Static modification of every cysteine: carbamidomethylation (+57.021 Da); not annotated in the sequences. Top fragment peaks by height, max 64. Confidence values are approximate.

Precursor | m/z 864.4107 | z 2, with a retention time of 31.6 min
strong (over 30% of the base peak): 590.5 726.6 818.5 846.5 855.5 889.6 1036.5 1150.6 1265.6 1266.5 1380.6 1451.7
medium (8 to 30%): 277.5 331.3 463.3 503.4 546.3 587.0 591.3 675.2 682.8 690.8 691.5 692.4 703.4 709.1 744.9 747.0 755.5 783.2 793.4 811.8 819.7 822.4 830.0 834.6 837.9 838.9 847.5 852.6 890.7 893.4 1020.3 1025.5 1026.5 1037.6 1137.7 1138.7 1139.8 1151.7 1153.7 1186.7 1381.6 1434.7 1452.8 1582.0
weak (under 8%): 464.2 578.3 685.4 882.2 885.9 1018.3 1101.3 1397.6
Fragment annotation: y3 (331.3), y5 (503.4), y6 (590.5), y7 (703.4), y8 (818.5), y9 (889.6), y10 (1036.5), y11 (1150.6), y12 (1265.6), y13 (1380.6), y13++ (690.8), y14 (1451.7), y14++ (726.6), y15++ (783.2), b4 (463.3), b5 (578.3), b6 (692.4), b9 (1025.5), b13 (1397.6), y7-H2O (685.4), y14-NH3 (1434.7), b7-NH3 (822.4), b8-NH3 (893.4), p-H2O++ (855.5), y6 iso1 (591.3), y9 iso1 (890.7), b9 iso1 (1026.5), y10 iso1 (1037.6), y11 iso1 (1151.7), y12 iso1 (1266.5), y13 iso1 (1381.6), y14 iso1 (1452.8)
Top hit: YLADN[+0.9840]NFADLSGDALK
Reliability: probable, 85%
Alternatives: YLADNN[+0.9840]FADLSGDALK (outside chance, 10%)
Chemical formula: C76H114N18O28
Calculated monoisotopic mass: 1726.8050 Da
Precursor mass error: +1.1 ppm
Share of listed intensity explained: 69%

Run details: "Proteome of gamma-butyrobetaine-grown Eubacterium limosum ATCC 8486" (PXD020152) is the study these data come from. The sample originates from Eubacterium limosum. Conditions of this sample: strain: ATCC 8486; genome: CP019962.1; material: cells; treatment: gamma-butyrobetaine as growth substrate; dose: 50 mM; medium: defined anaerobic low salt medium. The proteins had been digested by trypsin. The instrument in this experiment was Orbitrap Fusion. The fragment scans are low resolution (about ±0.5 m/z).